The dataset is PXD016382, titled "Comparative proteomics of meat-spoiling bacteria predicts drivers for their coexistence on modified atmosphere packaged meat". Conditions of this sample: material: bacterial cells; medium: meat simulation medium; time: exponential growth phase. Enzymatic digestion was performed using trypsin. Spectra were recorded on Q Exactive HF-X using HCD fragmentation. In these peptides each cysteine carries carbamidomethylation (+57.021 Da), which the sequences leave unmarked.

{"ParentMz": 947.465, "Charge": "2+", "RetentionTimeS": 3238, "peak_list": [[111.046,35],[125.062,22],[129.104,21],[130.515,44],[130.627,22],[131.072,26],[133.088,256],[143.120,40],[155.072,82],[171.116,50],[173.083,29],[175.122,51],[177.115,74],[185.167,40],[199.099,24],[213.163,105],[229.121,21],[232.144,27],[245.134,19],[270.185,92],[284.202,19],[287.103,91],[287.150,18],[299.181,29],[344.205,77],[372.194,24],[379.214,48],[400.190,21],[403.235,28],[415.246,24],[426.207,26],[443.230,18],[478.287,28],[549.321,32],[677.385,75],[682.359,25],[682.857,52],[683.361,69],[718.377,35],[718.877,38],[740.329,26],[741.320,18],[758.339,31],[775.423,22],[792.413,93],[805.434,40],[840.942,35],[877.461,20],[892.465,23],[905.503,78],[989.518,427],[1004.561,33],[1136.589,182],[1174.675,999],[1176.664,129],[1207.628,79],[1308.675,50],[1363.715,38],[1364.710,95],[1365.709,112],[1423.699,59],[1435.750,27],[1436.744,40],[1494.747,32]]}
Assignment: GNDLADTAFPSPQELYR (0.99)
PTMs: none
Chemical formula: C83H124N22O29
Intensity explained: 25%
Backbone bonds with an ion: 10 of 16
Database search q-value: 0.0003
Protein: beta-N-acetylhexosaminidase (CNY62_00435, A0A1D2LK72)
Order not shown by the fragments: G1-D3, P12-Y16
Ion assignments: {"y1": 175.12, "b3": 287.10, "a4": 372.19, "b4": 400.19, "b8-H2O": 740.33, "b8-NH3": 741.32, "b8": 758.34, "y6": 805.43, "y7": 892.47, "y8": 989.52, "y9": 1136.59, "y10": 1207.63, "y11": 1308.68, "y12": 1423.70, "y13": 1494.75}